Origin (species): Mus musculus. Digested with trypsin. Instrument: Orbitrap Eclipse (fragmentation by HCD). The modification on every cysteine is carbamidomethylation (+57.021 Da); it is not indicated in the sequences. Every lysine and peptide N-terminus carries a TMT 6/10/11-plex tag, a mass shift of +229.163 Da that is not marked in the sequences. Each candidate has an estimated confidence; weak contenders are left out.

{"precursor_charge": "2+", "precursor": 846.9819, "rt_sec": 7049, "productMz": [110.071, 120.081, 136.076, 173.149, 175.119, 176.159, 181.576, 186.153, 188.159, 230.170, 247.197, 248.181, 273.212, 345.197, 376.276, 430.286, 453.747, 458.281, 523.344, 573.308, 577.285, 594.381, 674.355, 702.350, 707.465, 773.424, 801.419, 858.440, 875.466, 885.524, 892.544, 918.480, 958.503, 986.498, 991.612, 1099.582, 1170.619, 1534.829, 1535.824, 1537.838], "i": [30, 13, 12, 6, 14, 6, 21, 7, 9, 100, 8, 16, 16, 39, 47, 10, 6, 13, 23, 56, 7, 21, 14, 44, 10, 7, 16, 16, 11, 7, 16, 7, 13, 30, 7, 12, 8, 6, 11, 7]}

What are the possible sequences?
1. DLDEVGQLAFK (confidence 99%)

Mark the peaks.
immonium F (120.08); intact tag (230.17); b1 (345.20); y1 (376.28); a2 (430.29); b2 (458.28); y2 (523.34); b3 (573.31); y3 (594.38); a4 (674.36); b4 (702.35); y4 (707.47); a5 (773.42); b5 (801.42); b6 (858.44); y6 (892.54); a7 (958.50); b7 (986.50); y7 (991.61); b8 (1099.58); b9 (1170.62)

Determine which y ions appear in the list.
y1, y2, y3, y4, y6 and y7.